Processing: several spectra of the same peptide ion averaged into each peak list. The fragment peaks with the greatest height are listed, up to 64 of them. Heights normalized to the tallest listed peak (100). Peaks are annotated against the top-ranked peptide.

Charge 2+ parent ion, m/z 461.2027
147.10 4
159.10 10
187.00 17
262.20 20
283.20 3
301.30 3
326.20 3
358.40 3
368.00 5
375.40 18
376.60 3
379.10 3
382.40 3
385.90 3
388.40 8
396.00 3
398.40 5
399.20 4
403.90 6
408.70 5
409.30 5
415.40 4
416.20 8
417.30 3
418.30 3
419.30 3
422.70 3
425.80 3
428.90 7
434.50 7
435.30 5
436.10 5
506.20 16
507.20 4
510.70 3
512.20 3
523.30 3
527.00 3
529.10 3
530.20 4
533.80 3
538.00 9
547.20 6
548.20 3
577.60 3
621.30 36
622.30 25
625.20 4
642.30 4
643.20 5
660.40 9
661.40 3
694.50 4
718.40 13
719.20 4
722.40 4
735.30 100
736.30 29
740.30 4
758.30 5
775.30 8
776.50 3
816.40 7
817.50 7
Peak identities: 147.10 is y1 | 262.20 is y2 | 375.40 is y3 | 506.20 is y4 | 621.30 is y5 | 735.30 is y6 | 187.00 is b2 | 416.20 is b4 | 547.20 is b5 | 660.40 is b6 | 775.30 is b7 | 718.40 is y6-NH3 | 283.20 is b3-H2O | 529.10 is b5-H2O | 530.20 is b5-NH3 | 642.30 is b6-H2O | 758.30 is b7-NH3 | 159.10 is a2 | 417.30 is b4 M+1 | 507.20 is y4 M+1 | 661.40 is b6 M+1 | 736.30 is y6 M+1
Peptide matches:
1. DANDMLDK, 99%
PTMs: none; Theoretical neutral mass: 920.3909 Da; Order taken from the database: D1-A2

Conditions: Source organism: Escherichia coli. Fragmentation: CID. The fragment scans are low resolution (about ±0.5 m/z).